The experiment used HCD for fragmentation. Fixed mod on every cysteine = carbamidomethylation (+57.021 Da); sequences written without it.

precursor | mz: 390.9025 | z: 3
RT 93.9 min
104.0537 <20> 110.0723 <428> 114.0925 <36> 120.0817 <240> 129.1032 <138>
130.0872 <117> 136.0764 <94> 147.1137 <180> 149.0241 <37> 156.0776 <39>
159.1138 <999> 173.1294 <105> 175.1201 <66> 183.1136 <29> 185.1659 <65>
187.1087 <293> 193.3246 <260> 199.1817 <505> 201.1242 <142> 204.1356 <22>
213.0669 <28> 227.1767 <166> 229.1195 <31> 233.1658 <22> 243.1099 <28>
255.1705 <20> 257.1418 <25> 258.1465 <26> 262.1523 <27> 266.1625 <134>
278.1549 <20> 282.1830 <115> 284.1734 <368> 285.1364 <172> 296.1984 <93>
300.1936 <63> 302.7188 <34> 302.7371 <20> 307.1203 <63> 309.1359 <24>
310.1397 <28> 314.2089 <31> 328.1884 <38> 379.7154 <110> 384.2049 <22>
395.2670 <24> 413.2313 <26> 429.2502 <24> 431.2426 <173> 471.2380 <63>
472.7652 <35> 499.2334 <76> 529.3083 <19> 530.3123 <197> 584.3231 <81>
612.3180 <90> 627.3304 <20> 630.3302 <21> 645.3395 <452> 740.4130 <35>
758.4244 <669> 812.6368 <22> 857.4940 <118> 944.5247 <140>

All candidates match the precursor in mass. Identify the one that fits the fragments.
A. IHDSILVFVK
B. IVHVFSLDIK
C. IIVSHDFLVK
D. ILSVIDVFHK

D fits best. Tally of matched b and y ions: 2 for A, 2 for B, 7 for C and 14 for D.

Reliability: near certain, 99%
Matched peaks: 147.1137 [y1 +K]; 284.1734 [y2 +H]; 431.2426 [y3 +F]; 530.3123 [y4 +V]; 645.3395 [y5 +D]; 758.4244 [y6 +I]; 379.7154 [y6(2+)]; 857.4940 [y7 +V]; 429.2502 [y7(2+)]; 944.5247 [y8 +S]; 472.7652 [y8(2+)]; 529.3083 [y9(2+) +L]; 227.1767 [b2 +IL]; 314.2089 [b3 +S]; 129.1032 [y1-18]; 130.0872 [y1-17]; 266.1625 [y2-18]; 413.2313 [y3-18]; 627.3304 [y5-18]; 740.4130 [y6-18]; 296.1984 [b3-18]; 395.2670 [b4-18]; 199.1817 [a2]; 159.1138 [int. SV-28]; 173.1294 [int. LS-28]; 183.1136 [int. LS-18]; 187.1087 [int. SV]; 201.1242 [int. LS]; 229.1195 [int. ID]; 257.1418 [int. FH-28]; 282.1830 [int. LSV-18]; 285.1364 [int. FH]; 300.1936 [int. LSV]; 328.1884 [int. VID]; 384.2049 [int. VFH]; 499.2334 [int. DVFH]; 110.0723 [imm(H)]; 120.0817 [imm(F)]